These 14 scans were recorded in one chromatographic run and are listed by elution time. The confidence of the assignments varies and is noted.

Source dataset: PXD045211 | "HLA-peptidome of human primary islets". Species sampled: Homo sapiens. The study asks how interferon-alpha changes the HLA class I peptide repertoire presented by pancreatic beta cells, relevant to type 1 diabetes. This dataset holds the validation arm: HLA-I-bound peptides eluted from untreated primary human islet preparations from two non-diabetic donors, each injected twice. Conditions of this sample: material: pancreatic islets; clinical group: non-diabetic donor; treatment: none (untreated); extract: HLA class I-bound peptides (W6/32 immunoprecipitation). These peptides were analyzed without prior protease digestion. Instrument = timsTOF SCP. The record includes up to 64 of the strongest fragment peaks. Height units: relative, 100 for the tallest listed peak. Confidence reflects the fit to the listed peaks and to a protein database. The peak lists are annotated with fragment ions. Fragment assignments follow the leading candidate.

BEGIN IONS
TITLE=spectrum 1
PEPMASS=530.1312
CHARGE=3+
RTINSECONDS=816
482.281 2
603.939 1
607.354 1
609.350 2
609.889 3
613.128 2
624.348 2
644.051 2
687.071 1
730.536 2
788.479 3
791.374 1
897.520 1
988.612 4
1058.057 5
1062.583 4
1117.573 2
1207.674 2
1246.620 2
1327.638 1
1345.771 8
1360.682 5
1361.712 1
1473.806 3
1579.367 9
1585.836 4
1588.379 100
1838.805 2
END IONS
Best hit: not identified

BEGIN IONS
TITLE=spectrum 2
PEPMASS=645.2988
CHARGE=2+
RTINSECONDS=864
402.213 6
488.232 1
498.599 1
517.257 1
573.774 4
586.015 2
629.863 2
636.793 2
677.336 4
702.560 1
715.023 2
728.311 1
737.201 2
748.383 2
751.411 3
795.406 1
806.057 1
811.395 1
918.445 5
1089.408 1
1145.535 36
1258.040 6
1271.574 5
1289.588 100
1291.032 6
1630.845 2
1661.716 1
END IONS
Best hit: not identified

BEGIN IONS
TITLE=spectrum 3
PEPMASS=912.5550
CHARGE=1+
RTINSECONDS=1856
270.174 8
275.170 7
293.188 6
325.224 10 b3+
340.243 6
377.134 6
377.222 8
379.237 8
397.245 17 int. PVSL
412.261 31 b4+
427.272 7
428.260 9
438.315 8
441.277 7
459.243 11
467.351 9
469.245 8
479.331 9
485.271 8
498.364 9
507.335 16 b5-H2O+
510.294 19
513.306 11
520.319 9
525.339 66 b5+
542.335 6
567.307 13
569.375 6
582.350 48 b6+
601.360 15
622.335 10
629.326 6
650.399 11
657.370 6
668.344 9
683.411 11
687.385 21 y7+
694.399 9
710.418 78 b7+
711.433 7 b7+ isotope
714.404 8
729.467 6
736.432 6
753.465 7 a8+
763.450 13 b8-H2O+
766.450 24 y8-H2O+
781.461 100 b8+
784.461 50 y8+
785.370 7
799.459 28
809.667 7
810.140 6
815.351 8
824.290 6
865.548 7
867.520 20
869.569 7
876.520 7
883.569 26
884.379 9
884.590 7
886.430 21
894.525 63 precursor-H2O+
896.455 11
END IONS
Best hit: KPVSLGQAL (confidence 0.98)
Formula: C41H73N11O12; Theoretical neutral mass: 911.5440 Da; Matched intensity: 54%; Bonds covered: 8 of 8

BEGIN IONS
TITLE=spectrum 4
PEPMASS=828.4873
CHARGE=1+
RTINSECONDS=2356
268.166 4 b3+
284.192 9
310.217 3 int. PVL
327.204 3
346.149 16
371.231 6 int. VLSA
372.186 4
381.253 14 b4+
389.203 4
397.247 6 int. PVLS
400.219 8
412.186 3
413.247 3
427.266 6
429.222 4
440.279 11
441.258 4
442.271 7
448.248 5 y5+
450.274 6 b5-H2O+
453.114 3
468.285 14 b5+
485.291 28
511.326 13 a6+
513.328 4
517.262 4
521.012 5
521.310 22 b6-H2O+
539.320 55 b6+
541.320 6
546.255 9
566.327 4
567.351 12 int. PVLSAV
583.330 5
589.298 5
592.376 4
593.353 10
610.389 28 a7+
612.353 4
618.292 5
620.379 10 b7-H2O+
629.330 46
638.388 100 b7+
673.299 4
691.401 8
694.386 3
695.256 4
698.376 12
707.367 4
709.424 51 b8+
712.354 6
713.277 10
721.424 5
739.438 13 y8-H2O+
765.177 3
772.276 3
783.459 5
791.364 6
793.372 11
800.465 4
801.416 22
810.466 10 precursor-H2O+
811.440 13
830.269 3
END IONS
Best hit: APVLSAVAT (confidence 0.95)
Formula: C37H65N9O12; Theoretical neutral mass: 827.4753 Da; Matched intensity: 52%; Bonds covered: 6 of 8

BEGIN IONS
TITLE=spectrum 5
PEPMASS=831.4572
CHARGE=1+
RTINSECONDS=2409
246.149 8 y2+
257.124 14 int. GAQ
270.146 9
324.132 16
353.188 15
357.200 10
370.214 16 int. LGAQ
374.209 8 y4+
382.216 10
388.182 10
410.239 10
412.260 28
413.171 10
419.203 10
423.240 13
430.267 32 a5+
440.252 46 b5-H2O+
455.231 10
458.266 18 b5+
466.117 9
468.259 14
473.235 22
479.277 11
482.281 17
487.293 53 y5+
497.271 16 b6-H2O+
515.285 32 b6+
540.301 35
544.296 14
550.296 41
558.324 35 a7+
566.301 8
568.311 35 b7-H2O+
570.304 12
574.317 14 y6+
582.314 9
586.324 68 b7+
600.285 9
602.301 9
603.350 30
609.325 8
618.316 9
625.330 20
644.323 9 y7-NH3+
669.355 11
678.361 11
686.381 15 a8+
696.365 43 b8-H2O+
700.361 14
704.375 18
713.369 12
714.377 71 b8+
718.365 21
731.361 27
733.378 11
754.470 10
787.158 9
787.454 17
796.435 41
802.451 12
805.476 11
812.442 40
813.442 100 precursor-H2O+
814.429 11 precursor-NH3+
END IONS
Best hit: GLSSLGAQV (confidence 0.95)
Formula: C35H62N10O13; Theoretical neutral mass: 830.4498 Da; Matched intensity: 48%; Bonds covered: 6 of 8

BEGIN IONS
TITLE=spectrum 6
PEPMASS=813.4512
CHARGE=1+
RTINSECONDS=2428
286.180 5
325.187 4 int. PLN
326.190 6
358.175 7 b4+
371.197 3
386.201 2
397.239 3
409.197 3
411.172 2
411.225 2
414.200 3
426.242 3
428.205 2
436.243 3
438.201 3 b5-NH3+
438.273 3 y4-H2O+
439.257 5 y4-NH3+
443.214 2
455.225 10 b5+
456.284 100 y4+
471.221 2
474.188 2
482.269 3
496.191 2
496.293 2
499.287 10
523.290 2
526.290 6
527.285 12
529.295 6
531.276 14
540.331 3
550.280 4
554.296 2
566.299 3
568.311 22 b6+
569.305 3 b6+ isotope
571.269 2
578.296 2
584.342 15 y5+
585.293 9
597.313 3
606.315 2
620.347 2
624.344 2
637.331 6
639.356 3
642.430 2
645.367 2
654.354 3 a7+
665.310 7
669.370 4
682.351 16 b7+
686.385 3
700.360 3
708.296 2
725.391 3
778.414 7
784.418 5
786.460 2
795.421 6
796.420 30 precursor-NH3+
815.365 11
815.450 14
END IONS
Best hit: SAAQPLNL (confidence 0.95)
Formula: C35H60N10O12; Theoretical neutral mass: 812.4392 Da; Matched intensity: 51%; Bonds covered: 5 of 7

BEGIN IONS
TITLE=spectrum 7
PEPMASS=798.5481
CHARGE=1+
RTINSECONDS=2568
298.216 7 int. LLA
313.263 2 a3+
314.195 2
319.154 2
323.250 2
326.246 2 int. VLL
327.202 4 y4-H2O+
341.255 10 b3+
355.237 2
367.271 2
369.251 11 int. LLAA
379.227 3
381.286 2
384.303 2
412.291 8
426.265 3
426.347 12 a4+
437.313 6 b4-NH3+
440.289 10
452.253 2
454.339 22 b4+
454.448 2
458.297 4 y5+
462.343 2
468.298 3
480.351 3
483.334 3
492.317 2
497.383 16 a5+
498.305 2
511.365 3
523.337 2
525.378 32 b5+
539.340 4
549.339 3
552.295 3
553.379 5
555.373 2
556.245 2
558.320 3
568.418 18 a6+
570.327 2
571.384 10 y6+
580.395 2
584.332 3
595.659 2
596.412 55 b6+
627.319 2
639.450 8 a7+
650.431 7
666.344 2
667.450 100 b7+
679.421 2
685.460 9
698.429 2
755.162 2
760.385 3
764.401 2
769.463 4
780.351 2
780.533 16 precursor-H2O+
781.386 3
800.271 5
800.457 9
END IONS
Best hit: KVLLAAAL (confidence 0.98)
Formula: C38H71N9O9; Theoretical neutral mass: 797.5375 Da; Matched intensity: 70%; Bonds covered: 6 of 7

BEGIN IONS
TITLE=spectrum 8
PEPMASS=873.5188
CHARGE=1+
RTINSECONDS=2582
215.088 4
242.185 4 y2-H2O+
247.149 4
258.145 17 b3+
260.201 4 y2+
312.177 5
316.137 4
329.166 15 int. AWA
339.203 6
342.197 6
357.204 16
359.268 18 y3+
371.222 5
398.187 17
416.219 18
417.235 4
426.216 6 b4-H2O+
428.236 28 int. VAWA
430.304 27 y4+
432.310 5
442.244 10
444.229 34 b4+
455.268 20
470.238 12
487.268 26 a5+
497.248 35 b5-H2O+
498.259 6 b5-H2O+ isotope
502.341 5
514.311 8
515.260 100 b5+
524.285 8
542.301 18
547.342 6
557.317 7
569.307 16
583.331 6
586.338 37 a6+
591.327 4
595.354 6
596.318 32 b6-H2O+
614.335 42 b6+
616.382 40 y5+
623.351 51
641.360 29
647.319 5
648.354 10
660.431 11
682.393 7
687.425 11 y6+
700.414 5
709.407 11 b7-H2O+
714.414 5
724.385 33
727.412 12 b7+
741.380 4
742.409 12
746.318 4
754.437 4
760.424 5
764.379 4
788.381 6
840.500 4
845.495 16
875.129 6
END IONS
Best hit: SVAWAVLK (confidence 0.95)
Formula: C42H68N10O10; Theoretical neutral mass: 872.5120 Da; Matched intensity: 53%; Bonds covered: 6 of 7

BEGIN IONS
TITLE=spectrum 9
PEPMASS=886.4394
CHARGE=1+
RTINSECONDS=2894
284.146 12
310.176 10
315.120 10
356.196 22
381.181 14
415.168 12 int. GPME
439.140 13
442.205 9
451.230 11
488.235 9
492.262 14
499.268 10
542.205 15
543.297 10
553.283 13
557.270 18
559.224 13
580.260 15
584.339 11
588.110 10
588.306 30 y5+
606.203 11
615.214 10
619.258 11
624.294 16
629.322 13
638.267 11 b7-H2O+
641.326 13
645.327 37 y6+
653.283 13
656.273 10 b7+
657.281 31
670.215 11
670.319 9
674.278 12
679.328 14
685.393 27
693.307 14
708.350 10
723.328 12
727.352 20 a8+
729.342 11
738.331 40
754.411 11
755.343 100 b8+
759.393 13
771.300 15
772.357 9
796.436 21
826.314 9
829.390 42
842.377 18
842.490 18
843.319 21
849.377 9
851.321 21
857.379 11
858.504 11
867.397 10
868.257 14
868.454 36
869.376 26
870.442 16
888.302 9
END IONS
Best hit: GPSGPMEVL (confidence 0.95)
Formula: C38H63N9O13S; Theoretical neutral mass: 885.4266 Da; Matched intensity: 20%; Bonds covered: 4 of 8

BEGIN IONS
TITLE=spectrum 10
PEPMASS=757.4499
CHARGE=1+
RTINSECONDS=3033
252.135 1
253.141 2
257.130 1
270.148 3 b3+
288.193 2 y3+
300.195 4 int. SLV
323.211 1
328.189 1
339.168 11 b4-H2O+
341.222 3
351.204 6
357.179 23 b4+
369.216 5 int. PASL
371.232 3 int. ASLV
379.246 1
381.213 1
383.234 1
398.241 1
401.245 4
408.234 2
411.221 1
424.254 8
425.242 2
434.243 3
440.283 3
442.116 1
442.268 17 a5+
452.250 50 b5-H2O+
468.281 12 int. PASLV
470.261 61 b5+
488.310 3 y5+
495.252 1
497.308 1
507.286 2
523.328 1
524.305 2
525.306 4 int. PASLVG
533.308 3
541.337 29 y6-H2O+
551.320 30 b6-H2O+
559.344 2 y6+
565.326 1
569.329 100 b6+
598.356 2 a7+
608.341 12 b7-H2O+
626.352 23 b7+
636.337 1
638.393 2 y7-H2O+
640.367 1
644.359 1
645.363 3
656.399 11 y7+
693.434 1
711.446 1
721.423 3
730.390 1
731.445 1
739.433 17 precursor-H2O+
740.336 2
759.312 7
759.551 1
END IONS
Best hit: TPASLVGL (confidence 0.98)
Formula: C34H60N8O11; Theoretical neutral mass: 756.4382 Da; Matched intensity: 84%; Bonds covered: 7 of 7

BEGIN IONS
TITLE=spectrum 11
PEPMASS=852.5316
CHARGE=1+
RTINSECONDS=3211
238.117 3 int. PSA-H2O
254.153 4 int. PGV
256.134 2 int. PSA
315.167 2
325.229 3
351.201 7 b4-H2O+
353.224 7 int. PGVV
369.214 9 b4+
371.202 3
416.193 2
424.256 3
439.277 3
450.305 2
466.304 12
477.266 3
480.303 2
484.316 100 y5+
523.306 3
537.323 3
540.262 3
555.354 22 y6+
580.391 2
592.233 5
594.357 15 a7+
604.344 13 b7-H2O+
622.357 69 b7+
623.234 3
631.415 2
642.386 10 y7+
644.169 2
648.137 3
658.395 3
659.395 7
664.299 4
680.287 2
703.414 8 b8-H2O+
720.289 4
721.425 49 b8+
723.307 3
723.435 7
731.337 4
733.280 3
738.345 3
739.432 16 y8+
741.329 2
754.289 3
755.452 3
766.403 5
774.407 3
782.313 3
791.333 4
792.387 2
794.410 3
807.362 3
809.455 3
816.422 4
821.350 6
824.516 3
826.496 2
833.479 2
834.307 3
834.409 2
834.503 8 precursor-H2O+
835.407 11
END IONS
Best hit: LPSAPGVVL (confidence 0.98)
Formula: C40H69N9O11; Theoretical neutral mass: 851.5117 Da; Matched intensity: 67%; Bonds covered: 6 of 8

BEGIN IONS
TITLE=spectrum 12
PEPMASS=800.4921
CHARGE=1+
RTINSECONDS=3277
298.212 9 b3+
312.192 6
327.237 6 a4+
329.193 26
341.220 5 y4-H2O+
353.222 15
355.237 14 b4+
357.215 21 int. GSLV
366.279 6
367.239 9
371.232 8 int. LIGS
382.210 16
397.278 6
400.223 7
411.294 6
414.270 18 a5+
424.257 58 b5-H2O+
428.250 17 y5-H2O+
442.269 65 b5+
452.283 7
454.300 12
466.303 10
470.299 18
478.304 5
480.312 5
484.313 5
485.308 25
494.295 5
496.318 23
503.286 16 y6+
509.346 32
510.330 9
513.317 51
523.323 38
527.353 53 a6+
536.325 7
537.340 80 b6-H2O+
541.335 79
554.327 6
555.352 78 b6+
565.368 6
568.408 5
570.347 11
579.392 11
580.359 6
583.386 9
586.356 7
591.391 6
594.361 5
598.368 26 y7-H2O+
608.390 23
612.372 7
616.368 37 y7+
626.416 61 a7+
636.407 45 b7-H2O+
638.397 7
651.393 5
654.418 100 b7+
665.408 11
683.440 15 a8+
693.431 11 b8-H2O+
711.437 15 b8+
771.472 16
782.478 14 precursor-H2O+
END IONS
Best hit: ALIGSLVGA (confidence 0.98)
Formula: C36H65N9O11; Theoretical neutral mass: 799.4804 Da; Matched intensity: 58%; Bonds covered: 7 of 8

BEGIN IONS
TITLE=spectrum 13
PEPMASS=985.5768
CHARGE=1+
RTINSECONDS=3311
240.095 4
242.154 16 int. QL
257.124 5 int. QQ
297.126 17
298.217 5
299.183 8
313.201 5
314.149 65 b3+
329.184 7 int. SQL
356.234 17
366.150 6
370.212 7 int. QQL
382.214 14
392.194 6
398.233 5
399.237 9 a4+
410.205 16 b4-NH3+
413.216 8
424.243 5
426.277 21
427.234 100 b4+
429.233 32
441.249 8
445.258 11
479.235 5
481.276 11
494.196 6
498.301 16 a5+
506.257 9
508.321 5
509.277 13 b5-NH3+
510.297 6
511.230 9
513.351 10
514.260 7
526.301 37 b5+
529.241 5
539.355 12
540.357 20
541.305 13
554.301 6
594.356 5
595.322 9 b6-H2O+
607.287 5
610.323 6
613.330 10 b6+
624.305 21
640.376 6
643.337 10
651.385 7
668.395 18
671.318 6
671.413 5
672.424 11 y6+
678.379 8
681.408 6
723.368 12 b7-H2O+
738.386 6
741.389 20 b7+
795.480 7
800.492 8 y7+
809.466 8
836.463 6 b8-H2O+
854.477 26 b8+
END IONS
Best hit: GQQLVSQLL (confidence 0.98)
Formula: C43H76N12O14; Theoretical neutral mass: 984.5604 Da; Matched intensity: 48%; Bonds covered: 7 of 8

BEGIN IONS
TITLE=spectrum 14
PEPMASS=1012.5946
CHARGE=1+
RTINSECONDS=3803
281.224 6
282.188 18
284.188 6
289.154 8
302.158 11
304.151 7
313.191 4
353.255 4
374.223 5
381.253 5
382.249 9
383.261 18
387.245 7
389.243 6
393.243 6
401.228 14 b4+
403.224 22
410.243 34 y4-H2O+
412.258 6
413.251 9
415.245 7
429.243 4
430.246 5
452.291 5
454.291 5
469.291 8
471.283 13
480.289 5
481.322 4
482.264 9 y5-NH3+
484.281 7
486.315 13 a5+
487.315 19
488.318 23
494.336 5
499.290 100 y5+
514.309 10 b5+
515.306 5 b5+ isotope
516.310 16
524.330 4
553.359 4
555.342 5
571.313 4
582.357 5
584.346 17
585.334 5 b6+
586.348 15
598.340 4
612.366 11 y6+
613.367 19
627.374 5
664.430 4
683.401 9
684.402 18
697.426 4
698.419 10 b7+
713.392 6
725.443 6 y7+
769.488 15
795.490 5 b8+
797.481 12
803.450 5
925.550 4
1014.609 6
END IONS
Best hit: CLALLALPAQ (confidence 0.95)
Formula: C46H81N11O12S; Theoretical neutral mass: 1011.5787 Da; Matched intensity: 33%; Bonds covered: 6 of 9